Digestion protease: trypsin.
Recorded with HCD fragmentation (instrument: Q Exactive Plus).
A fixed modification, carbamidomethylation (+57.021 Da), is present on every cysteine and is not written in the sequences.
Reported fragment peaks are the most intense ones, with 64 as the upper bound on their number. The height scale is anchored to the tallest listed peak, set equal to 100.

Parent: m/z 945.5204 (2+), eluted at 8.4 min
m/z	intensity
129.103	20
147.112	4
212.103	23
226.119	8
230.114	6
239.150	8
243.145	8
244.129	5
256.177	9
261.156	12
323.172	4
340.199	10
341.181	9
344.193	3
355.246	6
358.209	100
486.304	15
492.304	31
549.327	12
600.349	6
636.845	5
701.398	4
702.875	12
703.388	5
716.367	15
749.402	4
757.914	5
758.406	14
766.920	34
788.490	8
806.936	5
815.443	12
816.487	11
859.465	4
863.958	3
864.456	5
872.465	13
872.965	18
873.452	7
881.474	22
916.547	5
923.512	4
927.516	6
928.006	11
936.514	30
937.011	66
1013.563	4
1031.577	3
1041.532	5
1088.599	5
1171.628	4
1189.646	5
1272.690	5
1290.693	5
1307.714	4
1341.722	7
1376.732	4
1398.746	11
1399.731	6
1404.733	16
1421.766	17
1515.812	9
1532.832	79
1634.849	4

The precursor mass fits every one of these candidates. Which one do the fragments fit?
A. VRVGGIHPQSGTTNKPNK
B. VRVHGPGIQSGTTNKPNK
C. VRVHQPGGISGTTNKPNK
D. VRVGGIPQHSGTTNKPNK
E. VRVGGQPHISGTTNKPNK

B, that is, VRVHGPGIQSGTTNKPNK. b and y ions matched in the spectrum: 23 for A, 25 for B, 22 for C, 21 for D and 21 for E.

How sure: 99%
Peak labels: y1 = 147.112 | y2 = 261.156 | y3 = 358.209 | y4 = 486.304 | y5 = 600.349 | y6 = 701.398 | y8 = 859.465 | y13 = 1341.722 | y14 = 1398.746 | y16 = 1634.849 | b2 = 256.177 | b3 = 355.246 | b4 = 492.304 | b5 = 549.327 | b8 = 816.487 | b10 = 1031.577 | b11 = 1088.599 | b12 = 1189.646 | b13 = 1290.693 | b14 = 1404.733 | b14(2+) = 702.875 | b15 = 1532.832 | b15(2+) = 766.920 | b16(2+) = 815.443 | b17(2+) = 872.465 | y1-18 = 129.103 | y2-18 = 243.145 | y2-17 = 244.129 | y3-18 = 340.199 | y3-17 = 341.181 | b2-17 = 239.150 | b9-17 = 927.516 | b10-18 = 1013.563 | b12-18 = 1171.628 | b13-18 = 1272.690 | b13-18(2+) = 636.845 | b15-17 = 1515.812 | b15-18(2+) = 757.914 | b15-17(2+) = 758.406 | b16-17(2+) = 806.936 | b17-17(2+) = 863.958 | a8 = 788.490 | parent-18(2+) = 936.514 | parent-17(2+) = 937.011 | PN internal = 212.103 | TNK internal = 344.193 | b17-17(2+) iso1 = 864.456 | b17(2+) iso1 = 872.965